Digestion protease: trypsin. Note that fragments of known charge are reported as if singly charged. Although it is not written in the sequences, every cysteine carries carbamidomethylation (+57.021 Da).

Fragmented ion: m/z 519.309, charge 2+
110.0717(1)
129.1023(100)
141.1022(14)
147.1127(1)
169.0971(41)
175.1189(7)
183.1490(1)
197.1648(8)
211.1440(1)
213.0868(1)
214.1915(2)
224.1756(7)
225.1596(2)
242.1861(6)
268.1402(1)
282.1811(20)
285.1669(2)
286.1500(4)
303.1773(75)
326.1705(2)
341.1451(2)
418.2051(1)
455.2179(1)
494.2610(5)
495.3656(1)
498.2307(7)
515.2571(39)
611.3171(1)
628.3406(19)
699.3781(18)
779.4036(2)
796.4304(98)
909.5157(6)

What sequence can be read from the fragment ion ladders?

Neutral precursor mass: 1036.603 Da, from m/z 519.309 at charge 2+.

y ions: C-terminus first, starting mass water plus a proton (19.018):
y1 175.1189: +156.1011 = R
y2 303.1773: +128.0584 = Q
y3 418.2051: +115.0278 = D
y4 515.2571: +97.0520 = P
y5 628.3406: +113.0835 = L/I
y6 699.3781: +71.0375 = A
y7 796.4304: +97.0523 = P
y8 909.5157: +113.0853 = L/I
Gap between the last y ion and the whole peptide (MH+): 128.10 = K

matched_peptide = KLPALPDQR; calculated_mass = 1036.603 Da. The steps do not tell L from I, so the letters chosen there are not shown by the ladders.

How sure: confident
Annotation:
m/z 141.10: int(PA-CO)
m/z 169.10: int(PA)
m/z 175.12: y1
m/z 183.15: int(LP-CO)
m/z 211.14: int(LP)
m/z 213.09: int(PD)
m/z 214.19: a2
m/z 224.18: b2-H2O
m/z 225.16: b2-NH3
m/z 242.19: b2
m/z 282.18: int(LPA)
m/z 285.17: y2-H2O
m/z 286.15: y2-NH3
m/z 303.18: y2
m/z 326.17: int(LPD)
m/z 341.15: int(PDQ)
m/z 418.21: y3
m/z 494.26: int(PALPD)
m/z 498.23: y4-NH3
m/z 515.26: y4
m/z 611.32: y5-NH3
m/z 628.34: y5
m/z 699.38: y6
m/z 779.40: y7-NH3
m/z 796.43: y7
m/z 909.52: y8